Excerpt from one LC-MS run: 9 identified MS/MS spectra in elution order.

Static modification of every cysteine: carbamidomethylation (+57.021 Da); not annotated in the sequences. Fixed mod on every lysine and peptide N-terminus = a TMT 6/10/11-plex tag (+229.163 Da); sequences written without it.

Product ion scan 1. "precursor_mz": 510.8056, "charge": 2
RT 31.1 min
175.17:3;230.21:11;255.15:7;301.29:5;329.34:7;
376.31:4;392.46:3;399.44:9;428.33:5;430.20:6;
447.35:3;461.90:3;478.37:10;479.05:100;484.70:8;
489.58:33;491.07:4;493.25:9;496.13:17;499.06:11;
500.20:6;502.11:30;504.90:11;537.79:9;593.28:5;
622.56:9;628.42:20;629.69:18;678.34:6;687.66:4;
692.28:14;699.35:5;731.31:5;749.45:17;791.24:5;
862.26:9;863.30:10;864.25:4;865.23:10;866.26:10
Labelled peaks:
175.17 → y1 +R
430.20 → y4 +SAP
593.28 → y5 +Y
692.28 → y6 +V
329.34 → b1 +V
428.33 → b2 +V
678.34 → b4 +YS
749.45 → b5 +A
255.15 → y2-NH3
731.31 → b5-H2O
301.29 → a1
502.11 → p-H2O++
Top hit: VVYSAPR
Estimated probability: 99%
Protein: Claudin-3 (CLDN3, O15551)
Protein's organism: Homo sapiens

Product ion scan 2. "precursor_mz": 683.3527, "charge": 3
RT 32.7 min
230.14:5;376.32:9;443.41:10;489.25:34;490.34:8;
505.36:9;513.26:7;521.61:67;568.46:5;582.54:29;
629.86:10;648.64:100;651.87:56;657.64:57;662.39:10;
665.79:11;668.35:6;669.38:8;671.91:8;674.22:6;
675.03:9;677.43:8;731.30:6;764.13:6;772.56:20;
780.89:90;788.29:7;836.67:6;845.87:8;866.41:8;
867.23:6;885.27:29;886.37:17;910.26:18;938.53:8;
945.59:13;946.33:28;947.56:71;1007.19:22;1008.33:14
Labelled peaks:
376.32 → y1 +K
505.36 → y2 +E
731.30 → y4 +PE
788.29 → y5 +G
885.27 → y6 +P
443.41 → y6++
521.61 → y7++ +R
780.89 → y12++
866.41 → y14++ +GD
489.25 → b3 +SGD
582.54 → b9++
772.56 → b13++
677.43 → p-H2O+++
490.34 → b3 13C
886.37 → y6 13C
Top hit: SGDFQGADRPGPEEK
Estimated probability: 99%
Protein: Capping protein-inhibiting regulator of actin dynamics (CRACD, Q6ZU35)
Protein's organism: Homo sapiens

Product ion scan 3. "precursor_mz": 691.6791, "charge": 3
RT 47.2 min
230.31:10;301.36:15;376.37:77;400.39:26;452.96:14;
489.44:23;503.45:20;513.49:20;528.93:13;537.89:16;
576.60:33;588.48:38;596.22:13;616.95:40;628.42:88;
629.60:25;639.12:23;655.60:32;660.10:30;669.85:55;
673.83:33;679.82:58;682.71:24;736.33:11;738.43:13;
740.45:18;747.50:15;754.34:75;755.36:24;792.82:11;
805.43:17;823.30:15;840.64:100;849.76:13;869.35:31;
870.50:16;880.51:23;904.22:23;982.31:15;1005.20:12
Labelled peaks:
376.37 → y1 +K
489.44 → y2 +I
576.60 → y3 +S
880.51 → y6 +GSC
805.43 → b5
452.96 → b6++ +V
503.45 → b7++ +T
792.82 → b13++
849.76 → b14++ +I
537.89 → b8-H2O++
588.48 → b9-H2O++
616.95 → b10-H2O++
740.45 → b12-H2O++
840.64 → b14-H2O++
Top hit: CPCSAVTSTGSCSIK
Estimated probability: 99%
Protein: Multiple epidermal growth factor-like domains protein 9 (MEGF9, Q9H1U4)
Protein's organism: Homo sapiens

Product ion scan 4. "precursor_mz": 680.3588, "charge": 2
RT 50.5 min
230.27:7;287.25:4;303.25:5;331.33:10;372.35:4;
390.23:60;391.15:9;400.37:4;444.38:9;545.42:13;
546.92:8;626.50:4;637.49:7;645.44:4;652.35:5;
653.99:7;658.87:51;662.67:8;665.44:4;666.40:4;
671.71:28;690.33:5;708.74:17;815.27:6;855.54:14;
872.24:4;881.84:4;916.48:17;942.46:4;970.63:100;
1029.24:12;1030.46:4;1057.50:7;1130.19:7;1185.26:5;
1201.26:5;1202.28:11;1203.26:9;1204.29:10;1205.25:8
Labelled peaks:
390.23 → y3 +SQR
652.35 → y5 +FD
815.27 → y6 +Y
916.48 → y7 +T
331.33 → b1 +T
444.38 → b2 +I
545.42 → b3 +T
708.74 → b4 +Y
855.54 → b5 +F
970.63 → b6 +D
1057.50 → b7 +S
372.35 → y3-H2O
690.33 → b4-H2O
671.71 → p-H2O++
391.15 → y3 13C
Top hit: TITYFDSQR
Estimated probability: 99%
Protein: Sentrin-specific protease 3 (SENP3, Q9H4L4)
Protein's organism: Homo sapiens

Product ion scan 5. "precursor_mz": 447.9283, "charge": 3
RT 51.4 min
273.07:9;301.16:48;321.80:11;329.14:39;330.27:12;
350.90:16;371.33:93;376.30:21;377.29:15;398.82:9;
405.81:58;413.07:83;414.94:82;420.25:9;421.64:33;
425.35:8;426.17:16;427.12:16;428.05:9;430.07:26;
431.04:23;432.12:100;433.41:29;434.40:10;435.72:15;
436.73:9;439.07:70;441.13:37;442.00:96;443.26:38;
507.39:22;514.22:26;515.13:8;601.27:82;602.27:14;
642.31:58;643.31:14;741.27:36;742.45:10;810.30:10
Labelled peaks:
443.26 → y4
514.22 → y5 +A
601.27 → y6 +S
350.90 → y7++ +V
642.31 → b4
741.27 → b5 +V
371.33 → b5++
414.94 → b6++ +S
426.17 → y4-NH3
405.81 → b6-H2O++
301.16 → a1 or y6++
329.14 → y3 or b1
507.39 → y10++ or b8++
442.00 → p-H2O+++
515.13 → y5 13C
602.27 → y6 13C
643.31 → b4 13C
742.45 → b5 13C
Top hit: VLEAVSANPGR
Estimated probability: 99%
Protein: tRNA (guanine(26)-N(2))-dimethyltransferase (TRMT1, Q9NXH9)
Protein's organism: Homo sapiens

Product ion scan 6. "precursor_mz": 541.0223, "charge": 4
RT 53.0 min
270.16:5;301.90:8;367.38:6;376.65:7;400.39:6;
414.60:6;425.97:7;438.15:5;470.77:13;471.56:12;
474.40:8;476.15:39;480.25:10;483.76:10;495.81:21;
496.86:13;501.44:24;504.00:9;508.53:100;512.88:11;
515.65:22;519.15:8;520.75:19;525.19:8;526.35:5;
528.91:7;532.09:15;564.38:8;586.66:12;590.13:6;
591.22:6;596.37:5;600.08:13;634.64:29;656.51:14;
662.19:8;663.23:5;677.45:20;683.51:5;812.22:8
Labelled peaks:
520.75 → y13+++
301.90 → b3++ +RTD
495.81 → b6++ +LCD
564.38 → b7++ +H
656.51 → b9++ +AL
483.76 → b10+++ +H
677.45 → b15+++
586.66 → y10++ or y15-H2O+++
600.08 → b8++ or y5
Top hit: RTDLCDHALHISHDEL
Estimated probability: 99%
Protein: Protein canopy homolog 2 (CNPY2, Q9Y2B0)
Protein's organism: Homo sapiens

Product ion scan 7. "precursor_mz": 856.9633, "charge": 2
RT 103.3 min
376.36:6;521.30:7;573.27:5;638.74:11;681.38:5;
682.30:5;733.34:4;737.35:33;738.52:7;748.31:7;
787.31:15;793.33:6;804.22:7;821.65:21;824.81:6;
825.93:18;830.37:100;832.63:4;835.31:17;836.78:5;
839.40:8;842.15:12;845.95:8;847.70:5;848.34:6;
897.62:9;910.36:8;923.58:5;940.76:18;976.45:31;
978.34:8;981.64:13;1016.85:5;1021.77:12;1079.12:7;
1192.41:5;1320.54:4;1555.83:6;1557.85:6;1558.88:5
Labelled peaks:
737.35 → y7
1320.54 → y12
521.30 → b2 +YQ
748.31 → b4 +IN
976.45 → b6 +ID
835.31 → y8-NH3
738.52 → y7 13C
Top hit: YQINIDGTVAAYR
Estimated probability: 90%
Protein: Protein O-glucosyltransferase 2 (POGLUT2, Q6UW63)
Protein's organism: Homo sapiens

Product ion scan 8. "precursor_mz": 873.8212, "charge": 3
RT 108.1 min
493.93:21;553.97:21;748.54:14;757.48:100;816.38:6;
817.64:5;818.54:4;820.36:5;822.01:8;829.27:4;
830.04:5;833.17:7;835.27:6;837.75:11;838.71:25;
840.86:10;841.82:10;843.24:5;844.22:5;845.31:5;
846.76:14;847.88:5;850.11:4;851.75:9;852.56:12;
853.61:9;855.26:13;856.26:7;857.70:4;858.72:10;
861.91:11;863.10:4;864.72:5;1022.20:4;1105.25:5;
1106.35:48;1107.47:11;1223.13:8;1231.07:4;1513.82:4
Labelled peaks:
493.93 → y9++
1513.82 → y14
757.48 → y14++
1106.35 → b5
553.97 → b5++
817.64 → b10++
1223.13 → b18++
748.54 → y14-H2O++
1107.47 → b5 13C
Top hit: QKEFDPTITDASLSLPSRR
Estimated probability: 90%
Protein: Caldesmon (CALD1, Q05682)
Protein's organism: Homo sapiens

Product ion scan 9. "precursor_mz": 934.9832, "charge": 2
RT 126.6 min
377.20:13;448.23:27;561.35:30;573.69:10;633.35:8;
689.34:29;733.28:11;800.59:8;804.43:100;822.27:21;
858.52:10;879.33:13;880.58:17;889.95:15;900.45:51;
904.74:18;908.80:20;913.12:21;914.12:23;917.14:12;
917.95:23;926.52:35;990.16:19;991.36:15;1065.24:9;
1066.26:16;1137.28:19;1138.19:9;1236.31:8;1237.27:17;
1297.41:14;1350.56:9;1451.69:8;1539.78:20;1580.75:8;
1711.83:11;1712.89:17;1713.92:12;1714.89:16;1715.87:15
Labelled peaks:
633.35 → y5
879.33 → y7 +FV
1065.24 → y9 +GE
733.28 → b4
804.43 → b5 +A
990.16 → b7 +GE
1137.28 → b8 +F
1236.31 → b9 +V
1138.19 → b8 13C
Top hit: TNQCAGEFVITFPR
Estimated probability: 90%

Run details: Sample source (organism): Homo sapiens. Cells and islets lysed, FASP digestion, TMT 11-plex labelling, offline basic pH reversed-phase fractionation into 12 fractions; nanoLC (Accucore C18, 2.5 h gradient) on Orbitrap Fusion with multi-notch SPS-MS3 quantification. Protein cleavage by trypsin. Which instrument and fragmentation? Orbitrap Fusion and CID. Fragment tolerance: 0.5 m/z.